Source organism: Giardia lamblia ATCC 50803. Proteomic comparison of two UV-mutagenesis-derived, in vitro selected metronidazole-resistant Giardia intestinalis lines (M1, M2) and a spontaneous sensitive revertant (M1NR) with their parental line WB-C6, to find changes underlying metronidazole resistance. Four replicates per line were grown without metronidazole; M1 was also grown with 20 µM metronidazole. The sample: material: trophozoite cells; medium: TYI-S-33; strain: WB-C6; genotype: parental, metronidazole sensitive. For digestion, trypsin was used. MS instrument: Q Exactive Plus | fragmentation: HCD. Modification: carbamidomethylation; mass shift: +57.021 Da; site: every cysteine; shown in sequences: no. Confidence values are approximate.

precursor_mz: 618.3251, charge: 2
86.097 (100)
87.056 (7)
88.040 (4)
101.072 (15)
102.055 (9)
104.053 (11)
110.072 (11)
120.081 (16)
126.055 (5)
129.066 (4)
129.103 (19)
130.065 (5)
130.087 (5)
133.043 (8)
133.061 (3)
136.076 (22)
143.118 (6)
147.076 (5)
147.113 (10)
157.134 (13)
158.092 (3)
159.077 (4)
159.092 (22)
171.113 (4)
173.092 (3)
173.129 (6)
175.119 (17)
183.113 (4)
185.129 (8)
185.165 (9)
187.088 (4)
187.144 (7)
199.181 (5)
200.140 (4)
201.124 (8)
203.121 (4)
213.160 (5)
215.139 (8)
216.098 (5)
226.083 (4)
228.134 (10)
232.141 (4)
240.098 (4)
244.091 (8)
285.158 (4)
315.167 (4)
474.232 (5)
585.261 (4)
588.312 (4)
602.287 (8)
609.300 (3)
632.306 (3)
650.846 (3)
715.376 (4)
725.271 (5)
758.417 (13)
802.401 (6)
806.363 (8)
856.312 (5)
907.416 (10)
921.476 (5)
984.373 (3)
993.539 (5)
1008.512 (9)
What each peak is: 175.119 is y1 +R, 588.312 is y5, 758.417 is y7 +GL, 921.476 is y8 +Y, 1008.512 is y9 +S, 228.134 is b2 +IN, 315.167 is b3 +S, 158.092 is y1-NH3, 200.140 is a2, 285.158 is int NAV, 86.097 is immonium L/I, 87.056 is immonium N, 102.055 is immonium E, 136.076 is immonium Y
Top hit: INSYGLENAVR
Posterior probability: 0.98
Species: Giardia intestinalis
Measured neutral mass: 1234.636 Da